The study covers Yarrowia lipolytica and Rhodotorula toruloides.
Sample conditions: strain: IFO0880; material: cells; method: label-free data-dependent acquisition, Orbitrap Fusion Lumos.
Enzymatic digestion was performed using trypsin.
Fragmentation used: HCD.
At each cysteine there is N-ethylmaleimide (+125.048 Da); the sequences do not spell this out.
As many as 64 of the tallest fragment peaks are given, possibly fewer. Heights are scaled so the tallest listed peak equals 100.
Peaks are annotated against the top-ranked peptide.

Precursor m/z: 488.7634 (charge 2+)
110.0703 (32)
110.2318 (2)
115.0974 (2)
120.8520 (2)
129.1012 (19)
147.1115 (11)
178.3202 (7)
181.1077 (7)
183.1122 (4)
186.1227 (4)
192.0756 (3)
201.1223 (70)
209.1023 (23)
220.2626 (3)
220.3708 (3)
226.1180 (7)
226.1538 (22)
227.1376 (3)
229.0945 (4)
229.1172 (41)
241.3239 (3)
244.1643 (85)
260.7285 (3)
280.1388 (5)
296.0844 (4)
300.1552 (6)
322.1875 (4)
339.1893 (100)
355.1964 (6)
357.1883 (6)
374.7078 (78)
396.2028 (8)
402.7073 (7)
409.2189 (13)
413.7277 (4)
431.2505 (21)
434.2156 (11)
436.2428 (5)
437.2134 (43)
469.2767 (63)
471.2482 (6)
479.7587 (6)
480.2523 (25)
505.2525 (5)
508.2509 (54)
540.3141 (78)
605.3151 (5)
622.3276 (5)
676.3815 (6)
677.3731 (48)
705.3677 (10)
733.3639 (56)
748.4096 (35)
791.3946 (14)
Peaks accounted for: 147.1115 (y1) | 244.1643 (y2) | 469.2767 (y4) | 540.3141 (y5) | 677.3731 (y6) | 339.1893 (y6^2+) | 748.4096 (y7) | 374.7078 (y7^2+) | 431.2505 (y8^2+) | 229.1172 (b2) | 300.1552 (b3) | 437.2134 (b4) | 508.2509 (b5) | 733.3639 (b7) | 129.1012 (y1-18) | 226.1538 (y2-18) | 227.1376 (y2-17) | 355.1964 (y3-17) | 201.1223 (a2) | 409.2189 (a4) | 705.3677 (a7) | 479.7587 (prec-18^2+) | 480.2523 (prec-17^2+) | 181.1077 (internal AH-28) | 209.1023 (internal AH) | 226.1180 (internal PQ) | 280.1388 (internal AHA) | 322.1875 (internal LAH) | 434.2156 (internal HAPQ) | 110.0703 (imm(H))
Interpretation: DLAHAPQPK
Conf.: 0.99
Molecular formula: C43H69N13O13 | Mass error: -1.6 ppm | Explained intensity: 89% | Cleavages seen: 7 of 8